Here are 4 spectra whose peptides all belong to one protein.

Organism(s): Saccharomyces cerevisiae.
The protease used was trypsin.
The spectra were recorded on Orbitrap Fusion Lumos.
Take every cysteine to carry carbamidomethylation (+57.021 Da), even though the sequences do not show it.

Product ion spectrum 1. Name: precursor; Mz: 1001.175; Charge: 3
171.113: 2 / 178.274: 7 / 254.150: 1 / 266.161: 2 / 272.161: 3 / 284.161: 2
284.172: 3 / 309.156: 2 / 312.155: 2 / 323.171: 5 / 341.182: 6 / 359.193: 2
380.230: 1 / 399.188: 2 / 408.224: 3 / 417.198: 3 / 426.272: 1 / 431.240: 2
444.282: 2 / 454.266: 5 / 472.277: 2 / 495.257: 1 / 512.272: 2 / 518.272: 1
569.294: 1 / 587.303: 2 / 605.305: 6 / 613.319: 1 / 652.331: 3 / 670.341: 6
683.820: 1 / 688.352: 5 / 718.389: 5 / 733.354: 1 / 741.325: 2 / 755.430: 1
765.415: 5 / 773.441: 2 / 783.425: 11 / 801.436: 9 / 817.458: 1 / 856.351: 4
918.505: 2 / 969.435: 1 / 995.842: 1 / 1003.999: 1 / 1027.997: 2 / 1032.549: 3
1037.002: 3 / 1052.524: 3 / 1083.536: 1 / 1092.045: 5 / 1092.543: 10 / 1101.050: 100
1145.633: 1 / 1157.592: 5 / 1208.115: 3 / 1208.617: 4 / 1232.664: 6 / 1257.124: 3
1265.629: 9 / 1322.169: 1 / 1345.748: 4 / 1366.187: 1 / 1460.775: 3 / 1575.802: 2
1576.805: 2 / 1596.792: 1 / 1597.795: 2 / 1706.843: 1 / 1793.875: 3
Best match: GITSIDTLPPNVSMDDISLNTVISSFHK (confidence 0.99)
Marked peaks: y2 284.172; y3 431.240; y4 518.272; y5 605.305; y6 718.389; y7 817.458; y8 918.505; y9 1032.549; y10 1145.633; y11 1232.664; y12 1345.748; y13 1460.775; y14 1575.802; y15 1706.843; y16 1793.875; y18²⁺ 1003.999; y19²⁺ 1052.524; y20²⁺ 1101.050; y21²⁺ 1157.592; y22²⁺ 1208.115; y23²⁺ 1265.629; y24²⁺ 1322.169; b2 171.113; b3 272.161; b4 359.193; b5 472.277; b6 587.303; b7 688.352; b8 801.436; y2-H2O 266.161; y20-H2O²⁺ 1092.045; y23-NH3²⁺ 1257.124; b3-H2O 254.150; b4-H2O 341.182; b5-H2O 454.266; b6-H2O 569.294; b7-H2O 670.341; b8-H2O 783.425; a5 444.282; a8 773.441; internal-PPN 309.156; internal-PPNV 408.224; internal-TSID 417.198; internal-PPNVS 495.257; y20-H2O²⁺ isotope 1092.543; y22²⁺ isotope 1208.617; y14 isotope 1576.805

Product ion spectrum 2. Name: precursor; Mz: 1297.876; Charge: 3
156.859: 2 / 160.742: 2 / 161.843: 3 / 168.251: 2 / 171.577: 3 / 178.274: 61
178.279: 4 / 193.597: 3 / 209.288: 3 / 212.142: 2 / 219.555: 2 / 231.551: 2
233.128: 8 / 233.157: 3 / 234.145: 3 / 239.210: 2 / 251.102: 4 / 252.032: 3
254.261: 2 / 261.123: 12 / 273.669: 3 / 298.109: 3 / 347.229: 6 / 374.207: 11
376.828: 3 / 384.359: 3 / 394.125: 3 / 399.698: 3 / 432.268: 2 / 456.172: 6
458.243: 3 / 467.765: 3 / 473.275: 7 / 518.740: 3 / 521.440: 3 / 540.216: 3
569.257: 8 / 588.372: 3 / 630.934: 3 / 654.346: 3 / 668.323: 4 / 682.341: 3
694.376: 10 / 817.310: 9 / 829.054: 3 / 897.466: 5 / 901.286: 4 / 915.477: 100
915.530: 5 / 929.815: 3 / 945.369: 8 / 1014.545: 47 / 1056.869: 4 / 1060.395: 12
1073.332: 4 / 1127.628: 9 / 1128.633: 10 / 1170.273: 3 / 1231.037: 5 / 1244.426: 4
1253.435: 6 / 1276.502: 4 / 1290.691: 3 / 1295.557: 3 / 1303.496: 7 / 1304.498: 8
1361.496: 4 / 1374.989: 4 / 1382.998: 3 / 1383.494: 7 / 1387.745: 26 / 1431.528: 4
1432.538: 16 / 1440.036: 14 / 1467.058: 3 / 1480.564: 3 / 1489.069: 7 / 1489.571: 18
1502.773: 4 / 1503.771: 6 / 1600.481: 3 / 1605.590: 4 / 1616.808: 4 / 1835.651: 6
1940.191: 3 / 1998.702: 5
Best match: DSFSHNEQDGWEGDDDYDYNDPYIVPDDQILSK (confidence 0.99)
Marked peaks: y2 234.145; y3 347.229; y5 588.372; y8 915.477; y8²⁺ 458.243; y9 1014.545; y10 1127.628; y11 1290.691; y12 1387.745; y12²⁺ 694.376; y13 1502.773; y14 1616.808; b7 817.310; b8 945.369; b9 1060.395; b11 1303.496; b12 1432.538; b13 1489.571; b18²⁺ 1056.869; b23²⁺ 1382.998; b25²⁺ 1489.069; y8-H2O 897.466; b21-NH3²⁺ 1244.426; b25-NH3²⁺ 1480.564; internal-PY-CO 233.128; internal-PY 261.123; internal-PYI 374.207; internal-DDY 394.125; internal-PDDQ 456.172; internal-PYIV 473.275; internal-PDDQI 569.257; internal-PDDQIL 682.341; y10 isotope 1128.633; b11 isotope 1304.498; b23²⁺ isotope 1383.494; y13 isotope 1503.771

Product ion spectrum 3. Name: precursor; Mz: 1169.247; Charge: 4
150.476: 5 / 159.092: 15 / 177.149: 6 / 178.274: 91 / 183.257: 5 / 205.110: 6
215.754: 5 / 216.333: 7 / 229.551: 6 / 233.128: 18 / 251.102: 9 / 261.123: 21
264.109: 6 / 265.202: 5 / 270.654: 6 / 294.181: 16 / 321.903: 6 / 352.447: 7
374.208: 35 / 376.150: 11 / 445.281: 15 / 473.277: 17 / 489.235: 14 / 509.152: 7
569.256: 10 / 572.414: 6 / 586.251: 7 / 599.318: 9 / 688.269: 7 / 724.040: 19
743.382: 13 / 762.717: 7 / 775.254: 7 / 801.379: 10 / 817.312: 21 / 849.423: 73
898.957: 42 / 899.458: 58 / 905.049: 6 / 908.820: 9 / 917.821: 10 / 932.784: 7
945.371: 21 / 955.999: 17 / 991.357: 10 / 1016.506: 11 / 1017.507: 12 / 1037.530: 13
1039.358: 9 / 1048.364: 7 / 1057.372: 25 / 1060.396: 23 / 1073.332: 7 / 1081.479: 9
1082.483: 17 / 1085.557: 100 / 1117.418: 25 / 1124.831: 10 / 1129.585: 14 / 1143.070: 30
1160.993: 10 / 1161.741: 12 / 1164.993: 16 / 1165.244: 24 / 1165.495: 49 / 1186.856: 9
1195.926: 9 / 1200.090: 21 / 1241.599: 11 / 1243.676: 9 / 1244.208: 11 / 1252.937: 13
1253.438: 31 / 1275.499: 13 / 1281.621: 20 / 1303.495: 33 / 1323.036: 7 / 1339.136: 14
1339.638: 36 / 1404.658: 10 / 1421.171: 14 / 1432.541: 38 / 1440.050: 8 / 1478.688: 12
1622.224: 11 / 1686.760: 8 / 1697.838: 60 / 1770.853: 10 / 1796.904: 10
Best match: DSFSHNEQDGWEGDDDYDYNDPYIVPDDQILSKSDAAYFK (confidence 0.99)
Marked peaks: y2 294.181; y5 599.318; y7 801.379; y9 1016.506; y10 1129.585; y13²⁺ 743.382; y15 1697.838; y15²⁺ 849.423; y16 1796.904; y16²⁺ 898.957; y19²⁺ 1085.557; y19³⁺ 724.040; y20²⁺ 1143.070; y21²⁺ 1200.090; y22²⁺ 1281.621; y23²⁺ 1339.136; y28³⁺ 1081.479; b6 688.269; b7 817.312; b8 945.371; b9 1060.396; b10 1117.418; b11 1303.495; b12 1432.541; b16²⁺ 917.821; b21²⁺ 1252.937; b16-H2O²⁺ 908.820; b18-NH3²⁺ 1048.364; a11 1275.499; p-NH3⁴⁺ 1164.993; internal-PY-CO 233.128; internal-PY 261.123; internal-PYI 374.208; internal-DPY 376.150; internal-PYIV 473.277; internal-DPYI 489.235; internal-DDDY 509.152; internal-PDDQI 569.256; immonium W 159.092; y16²⁺ isotope 899.458; y9 isotope 1017.507; p-NH3⁴⁺ isotope 1165.244; p-NH3⁴⁺ 2nd isotope 1165.495; b21²⁺ isotope 1253.438; y23²⁺ isotope 1339.638

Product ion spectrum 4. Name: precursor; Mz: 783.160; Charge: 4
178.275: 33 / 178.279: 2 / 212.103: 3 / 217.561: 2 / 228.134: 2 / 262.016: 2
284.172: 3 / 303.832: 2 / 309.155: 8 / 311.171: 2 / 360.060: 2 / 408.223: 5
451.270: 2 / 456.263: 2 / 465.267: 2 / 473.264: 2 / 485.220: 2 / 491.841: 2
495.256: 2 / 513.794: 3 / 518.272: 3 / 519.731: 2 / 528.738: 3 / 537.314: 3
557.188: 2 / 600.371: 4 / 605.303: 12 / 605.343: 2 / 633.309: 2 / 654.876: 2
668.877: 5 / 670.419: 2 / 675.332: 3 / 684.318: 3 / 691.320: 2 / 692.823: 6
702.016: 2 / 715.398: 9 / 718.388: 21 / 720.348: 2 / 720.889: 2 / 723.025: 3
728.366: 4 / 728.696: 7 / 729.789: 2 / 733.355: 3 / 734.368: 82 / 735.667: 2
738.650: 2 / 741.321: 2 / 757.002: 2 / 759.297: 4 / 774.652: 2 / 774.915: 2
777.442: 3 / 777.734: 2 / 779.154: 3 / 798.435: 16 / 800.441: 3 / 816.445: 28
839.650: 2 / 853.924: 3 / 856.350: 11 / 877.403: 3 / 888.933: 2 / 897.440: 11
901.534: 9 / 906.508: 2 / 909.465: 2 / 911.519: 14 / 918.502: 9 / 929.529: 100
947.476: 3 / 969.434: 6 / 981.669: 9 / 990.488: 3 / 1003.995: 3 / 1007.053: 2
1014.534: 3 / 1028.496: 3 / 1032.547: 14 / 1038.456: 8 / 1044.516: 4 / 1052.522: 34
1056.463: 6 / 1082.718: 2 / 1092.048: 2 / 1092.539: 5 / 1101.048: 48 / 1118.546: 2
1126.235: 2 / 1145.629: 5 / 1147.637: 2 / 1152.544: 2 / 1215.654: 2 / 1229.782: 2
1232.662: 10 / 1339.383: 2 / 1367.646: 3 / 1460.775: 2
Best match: KGITSIDTLPPNVSMDDISLNTVISSFHK (confidence 0.99)
Marked peaks: y2 284.172; y4 518.272; y5 605.303; y6 718.388; y8 918.502; y9 1032.547; y10 1145.629; y11 1232.662; y13 1460.775; y15²⁺ 853.924; y16²⁺ 897.440; y18²⁺ 1003.995; y19²⁺ 1052.522; y19³⁺ 702.016; y20²⁺ 1101.048; y20³⁺ 734.368; b6 600.371; b7 715.398; b8 816.445; b9 929.529; b9²⁺ 465.267; b10²⁺ 513.794; b13²⁺ 668.877; y9-H2O 1014.534; y16-NH3²⁺ 888.933; y20-H2O²⁺ 1092.048; y20-NH3²⁺ 1092.539; b8-H2O 798.435; b9-H2O 911.519; b9-H2O²⁺ 456.263; a9 901.534; internal-PN 212.103; internal-LN 228.134; internal-PPN 309.155; internal-PNV 311.171; internal-PPNV 408.223; internal-PPNVS 495.256

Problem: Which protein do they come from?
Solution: Topoisomerase 1-associated factor 1 (TOF1, P53840).

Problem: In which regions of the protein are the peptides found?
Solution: KGITSIDTLPPNVSMDDISLNTVISSFHK (231-259), GITSIDTLPPNVSMDDISLNTVISSFHK (232-259), DSFSHNEQDGWEGDDDYDYNDPYIVPDDQILSK (951-983), DSFSHNEQDGWEGDDDYDYNDPYIVPDDQILSKSDAAYFK (951-990).

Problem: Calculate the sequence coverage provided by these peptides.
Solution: They cover 6% of the protein, 69 of its 1238 residues.